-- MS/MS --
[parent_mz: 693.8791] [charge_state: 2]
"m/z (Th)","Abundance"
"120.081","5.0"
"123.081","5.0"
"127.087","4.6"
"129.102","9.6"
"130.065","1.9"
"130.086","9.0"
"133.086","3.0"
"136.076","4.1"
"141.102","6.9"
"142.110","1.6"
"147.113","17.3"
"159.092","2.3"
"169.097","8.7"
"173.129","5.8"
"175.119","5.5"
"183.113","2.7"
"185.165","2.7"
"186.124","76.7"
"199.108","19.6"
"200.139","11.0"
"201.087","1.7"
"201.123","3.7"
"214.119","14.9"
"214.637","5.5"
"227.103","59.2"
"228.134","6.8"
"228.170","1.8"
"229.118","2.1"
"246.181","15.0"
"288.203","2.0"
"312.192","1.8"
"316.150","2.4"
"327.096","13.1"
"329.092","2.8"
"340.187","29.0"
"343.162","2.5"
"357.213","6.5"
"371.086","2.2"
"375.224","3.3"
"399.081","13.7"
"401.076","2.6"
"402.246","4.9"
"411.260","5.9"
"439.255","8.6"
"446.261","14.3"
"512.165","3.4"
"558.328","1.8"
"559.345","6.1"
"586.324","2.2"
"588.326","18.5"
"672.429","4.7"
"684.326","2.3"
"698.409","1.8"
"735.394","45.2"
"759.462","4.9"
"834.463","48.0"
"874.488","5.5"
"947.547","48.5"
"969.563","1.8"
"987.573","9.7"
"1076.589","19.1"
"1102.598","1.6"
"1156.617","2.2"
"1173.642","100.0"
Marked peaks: 120.081 -> immonium F, 159.092 -> immonium W, 175.119 -> y1, 186.124 -> a2, 199.108 -> int(PE-CO), 200.139 -> int(NL-CO), 214.119 -> b2, 227.103 -> int(PE), 228.134 -> int(NL), 288.203 -> y2, 340.187 -> int(PEI), 402.246 -> y3, 439.255 -> int(VPEI), 586.324 -> int(PEIVF), 588.326 -> y4, 735.394 -> y5, 834.463 -> y6, 947.547 -> y7, 1076.589 -> y8, 1156.617 -> y9-NH3, 1173.642 -> y9
Top candidate: NVPEIVFWNLR, probability 0.99
Elemental formula: C66H99N17O16 | Calculated monoisotopic mass: 1385.7456 Da | Precursor error: -1.4 ppm | Matched intensity: 70% | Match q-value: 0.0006

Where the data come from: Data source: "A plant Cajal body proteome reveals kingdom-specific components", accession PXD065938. The sample was taken from Nicotiana benthamiana. Experimental condition: material: leaf; extract: streptavidin-enriched biotinylated proteins; treatment: biotin labelling; method: Q Exactive HF, top7; pooled peak list. The digesting enzyme was trypsin. Charge deconvolution was applied to those fragments whose charge was readable.